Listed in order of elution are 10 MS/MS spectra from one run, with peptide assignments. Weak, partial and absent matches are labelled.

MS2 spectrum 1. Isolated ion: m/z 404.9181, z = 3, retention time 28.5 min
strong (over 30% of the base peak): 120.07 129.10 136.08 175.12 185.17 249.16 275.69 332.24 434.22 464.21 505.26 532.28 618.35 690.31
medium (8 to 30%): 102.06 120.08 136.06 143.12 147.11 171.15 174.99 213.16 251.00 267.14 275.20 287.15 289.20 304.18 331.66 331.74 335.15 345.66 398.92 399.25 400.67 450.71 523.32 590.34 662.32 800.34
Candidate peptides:
- QKKPILAVC[+57.0215]R (confidence 99%)
Residues whose order the peaks leave open: Q1-I5
Ions assigned: 175.12: y1; 335.15: y2; 434.22: y3; 505.26: y4; 618.35: y5; 120.08: b2-H2O 2+; 289.20: b5-H2O 2+; 398.92: precursor-H2O 3+; 399.25: precursor-NH3 3+

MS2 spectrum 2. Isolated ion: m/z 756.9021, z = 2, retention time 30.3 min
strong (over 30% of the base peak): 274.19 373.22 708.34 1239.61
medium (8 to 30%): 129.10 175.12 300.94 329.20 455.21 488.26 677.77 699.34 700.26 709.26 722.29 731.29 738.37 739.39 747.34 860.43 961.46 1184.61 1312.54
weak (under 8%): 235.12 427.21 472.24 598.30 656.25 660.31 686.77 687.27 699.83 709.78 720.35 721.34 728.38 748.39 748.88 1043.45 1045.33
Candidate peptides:
- ATRPLVNEENDVR (confidence 90%)
Residues whose order the peaks leave open: A1-R3, P4-D11
Ions assigned: 175.12: y1; 274.19: y2; 1184.61: y10; 329.20: b3; 1239.61: b11; 748.39: precursor-NH3 2+

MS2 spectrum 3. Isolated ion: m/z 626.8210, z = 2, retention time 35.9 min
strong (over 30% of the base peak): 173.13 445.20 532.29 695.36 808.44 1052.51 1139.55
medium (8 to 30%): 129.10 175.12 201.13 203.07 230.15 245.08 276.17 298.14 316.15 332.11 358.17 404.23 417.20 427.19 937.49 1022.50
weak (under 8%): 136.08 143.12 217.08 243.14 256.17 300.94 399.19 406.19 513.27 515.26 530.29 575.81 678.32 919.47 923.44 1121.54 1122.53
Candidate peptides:
- ISDELYQQTR (confidence 99%)
Residues whose order the peaks leave open: none
Ions assigned: 175.12: y1; 276.17: y2; 404.23: y3; 532.29: y4; 695.36: y5; 808.44: y6; 937.49: y7; 1052.51: y8; 1139.55: y9; 201.13: b2; 316.15: b3; 445.20: b4; 678.32: y5-NH3; 919.47: y7-H2O; 1121.54: y9-H2O; 1122.53: y9-NH3; 298.14: b3-H2O; 427.19: b4-H2O; 173.13: a2; 417.20: a4; 203.07: internal SD; 217.08: internal DE-CO; 243.14: internal EL; 245.08: internal DE; 332.11: internal SDE; 358.17: internal DEL; 136.08: imm(Y)

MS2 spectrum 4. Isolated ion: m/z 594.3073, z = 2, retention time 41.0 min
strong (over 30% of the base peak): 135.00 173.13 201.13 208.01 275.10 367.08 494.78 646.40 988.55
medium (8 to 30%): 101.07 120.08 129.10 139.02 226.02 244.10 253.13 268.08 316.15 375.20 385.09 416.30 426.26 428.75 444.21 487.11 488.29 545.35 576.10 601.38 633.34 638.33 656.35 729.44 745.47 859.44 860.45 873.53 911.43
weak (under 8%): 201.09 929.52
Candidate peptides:
- EEAEQLLAER (confidence 90%)
Residues whose order the peaks leave open: A3-E4, A8-R10
Ions assigned: 375.20: y3; 488.29: y4; 601.38: y5; 729.44: y6; 929.52: y8; 101.07: imm(Q)

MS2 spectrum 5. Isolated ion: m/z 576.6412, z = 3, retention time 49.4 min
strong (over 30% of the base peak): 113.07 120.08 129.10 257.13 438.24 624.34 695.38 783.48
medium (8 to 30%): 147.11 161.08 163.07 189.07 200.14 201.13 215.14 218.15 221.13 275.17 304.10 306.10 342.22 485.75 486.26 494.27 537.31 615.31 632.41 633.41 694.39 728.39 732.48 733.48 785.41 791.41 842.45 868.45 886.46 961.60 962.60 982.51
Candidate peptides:
- KEIDELGTFASVYGAK (confidence 99%)
Residues whose order the peaks leave open: K1-D4
Ions assigned: 147.11: y1; 218.15: y2; 275.17: y3; 438.24: y4; 537.31: y5; 624.34: y6; 695.38: y7; 842.45: y8; 486.26: b4; 615.31: b5; 728.39: b6; 785.41: b7; 886.46: b8; 129.10: y1-H2O; 200.14: y2-H2O; 201.13: y2-NH3; 982.51: y10-H2O; 868.45: b8-H2O; 120.08: imm(F)

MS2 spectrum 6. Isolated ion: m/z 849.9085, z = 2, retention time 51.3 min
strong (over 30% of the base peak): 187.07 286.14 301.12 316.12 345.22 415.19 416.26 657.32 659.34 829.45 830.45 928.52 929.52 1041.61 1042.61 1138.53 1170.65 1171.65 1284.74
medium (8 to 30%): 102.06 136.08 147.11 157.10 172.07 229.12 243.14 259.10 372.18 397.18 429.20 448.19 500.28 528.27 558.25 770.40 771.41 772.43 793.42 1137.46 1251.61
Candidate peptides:
- NGEFITDEPIDSFSK (confidence 90%)
Residues whose order the peaks leave open: N1-G2, I5-E8, P9-S14
Ions assigned: 147.11: y1; 793.42: y7; 172.07: b2; 301.12: b3; 448.19: b4; 102.06: imm(E)
Probable co-eluting peptide: VGEEIEIVGINEAPTK (2+), giving 157.10: b2; 286.14: b3; 345.22: y3; 415.19: b4; 416.26: y4; 528.27: b5; 657.32: b6; 659.34: y6; 770.40: b7; 772.43: y7; 829.45: y8; 928.52: y9; 1041.61: y10; 1170.65: y11

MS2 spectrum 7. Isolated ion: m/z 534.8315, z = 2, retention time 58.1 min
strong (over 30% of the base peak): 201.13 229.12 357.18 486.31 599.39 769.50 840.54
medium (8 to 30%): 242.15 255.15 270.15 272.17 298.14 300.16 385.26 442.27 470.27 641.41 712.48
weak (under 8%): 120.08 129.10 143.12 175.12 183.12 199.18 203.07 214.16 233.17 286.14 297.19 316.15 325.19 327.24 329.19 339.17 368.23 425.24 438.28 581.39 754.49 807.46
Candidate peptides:
- DLAGILTIPR (confidence 99%)
Residues whose order the peaks leave open: D1-L2
Ions assigned: 175.12: y1; 272.17: y2; 385.26: y3; 486.31: y4; 599.39: y5; 712.48: y6; 769.50: y7; 840.54: y8; 229.12: b2; 300.16: b3; 357.18: b4; 470.27: b5; 255.15: y2-NH3; 581.39: y5-H2O; 339.17: b4-H2O; 201.13: a2; 329.19: a4; 442.27: a5; 242.15: internal LAG

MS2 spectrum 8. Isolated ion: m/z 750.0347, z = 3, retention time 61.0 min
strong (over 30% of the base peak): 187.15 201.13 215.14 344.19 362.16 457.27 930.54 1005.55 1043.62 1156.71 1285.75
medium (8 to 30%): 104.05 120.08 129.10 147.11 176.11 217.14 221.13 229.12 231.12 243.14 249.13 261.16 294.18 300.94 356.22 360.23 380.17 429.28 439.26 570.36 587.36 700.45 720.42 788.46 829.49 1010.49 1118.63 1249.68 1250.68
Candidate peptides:
- DLDDDLGFHM[+15.9949]WVVSDNLLK (confidence 60%)
Ions assigned: 147.11: y1; 187.15: y3 2+; 788.46: y7; 1010.49: y17 2+; 229.12: b2; 129.10: y1-H2O; 201.13: a2; 104.05: imm(M); 120.08: imm(F)
Probable co-eluting peptide: TLEILTELNIVNK (2+), giving 215.14: b2; 261.16: y2; 344.19: b3; 360.23: y3; 457.27: b4; 570.36: b5; 587.36: y5; 700.45: y6; 829.49: y7; 930.54: y8; 1043.62: y9; 1156.71: y10; 1285.75: y11

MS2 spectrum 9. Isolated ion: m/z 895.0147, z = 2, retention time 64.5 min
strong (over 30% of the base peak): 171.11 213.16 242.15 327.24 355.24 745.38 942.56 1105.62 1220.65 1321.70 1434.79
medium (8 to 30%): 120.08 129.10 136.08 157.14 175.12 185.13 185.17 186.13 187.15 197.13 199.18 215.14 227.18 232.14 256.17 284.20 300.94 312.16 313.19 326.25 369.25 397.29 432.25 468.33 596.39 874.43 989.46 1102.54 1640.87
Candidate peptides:
- VAAIITDYPEIALMIR (confidence 99%)
Residues whose order the peaks leave open: V1-A2, P9-I15
Ions assigned: 175.12: y1; 942.56: y8; 1105.62: y9; 1220.65: y10; 1321.70: y11; 1434.79: y12; 171.11: b2; 242.15: b3; 355.24: b4; 468.33: b5; 327.24: a4; 157.14: internal AI-CO; 185.13: internal AI; 187.15: internal IT-CO; 197.13: internal IT-H2O; 199.18: internal II-CO; 215.14: internal IT; 227.18: internal II; 256.17: internal AAI; 369.25: internal AAII; 136.08: imm(Y)

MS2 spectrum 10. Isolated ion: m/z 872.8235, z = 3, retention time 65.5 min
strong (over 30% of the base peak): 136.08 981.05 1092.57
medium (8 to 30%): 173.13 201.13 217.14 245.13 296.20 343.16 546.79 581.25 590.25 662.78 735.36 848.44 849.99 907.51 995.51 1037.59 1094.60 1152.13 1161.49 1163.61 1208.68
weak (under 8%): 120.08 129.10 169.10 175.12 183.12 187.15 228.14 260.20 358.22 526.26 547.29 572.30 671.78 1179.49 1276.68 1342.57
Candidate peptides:
- VTLDNLFDSLQEGELKEVNVIIK (confidence 90%)
Residues whose order the peaks leave open: V1-T2, S9-V20, I22-K23
Ions assigned: 260.20: y2; 187.15: y3 2+; 849.99: y15 2+; 907.51: y16 2+; 981.05: y17 2+; 1037.59: y18 2+; 1094.60: y19 2+; 1152.13: y20 2+; 1208.68: y21 2+; 201.13: b2; 129.10: y1-H2O; 183.12: b2-H2O; 296.20: b3-H2O; 526.26: b5-NH3; 173.13: a2; 343.16: internal LDN; 120.08: imm(F)

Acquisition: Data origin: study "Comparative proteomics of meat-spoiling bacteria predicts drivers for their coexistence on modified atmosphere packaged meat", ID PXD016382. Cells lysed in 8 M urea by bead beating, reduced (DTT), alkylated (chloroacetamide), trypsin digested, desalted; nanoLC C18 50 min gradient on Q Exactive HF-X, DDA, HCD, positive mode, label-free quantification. Recorded for this sample: material: bacterial cells; medium: meat simulation medium; time: exponential growth phase. Digestion: trypsin. The measurements used Q Exactive HF-X as the mass spectrometer and HCD for fragmentation.